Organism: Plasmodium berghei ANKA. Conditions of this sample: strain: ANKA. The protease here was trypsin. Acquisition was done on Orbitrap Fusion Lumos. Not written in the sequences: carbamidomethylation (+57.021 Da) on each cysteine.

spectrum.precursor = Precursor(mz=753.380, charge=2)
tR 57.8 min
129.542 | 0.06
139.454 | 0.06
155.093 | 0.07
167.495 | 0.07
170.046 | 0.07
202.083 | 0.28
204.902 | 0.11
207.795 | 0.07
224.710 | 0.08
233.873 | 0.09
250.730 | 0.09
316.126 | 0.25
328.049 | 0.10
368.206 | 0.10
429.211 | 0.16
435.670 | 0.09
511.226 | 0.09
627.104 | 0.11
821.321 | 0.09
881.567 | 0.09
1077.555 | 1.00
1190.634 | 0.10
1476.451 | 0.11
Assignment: NSNIPQIYALCGR, 90%
Modifications: only the fixed ones | Chemical formula: C64H104N20O20S | Bond coverage: 3 of 12 | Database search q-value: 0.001 | Taxon: Plasmodium berghei | Residues whose order the peaks leave open: N1-S2, P5-R13
Labelled peaks:
mz,ion
202.083,b2+
316.126,b3+
429.211,b4+
1077.555,y9+
1190.634,y10+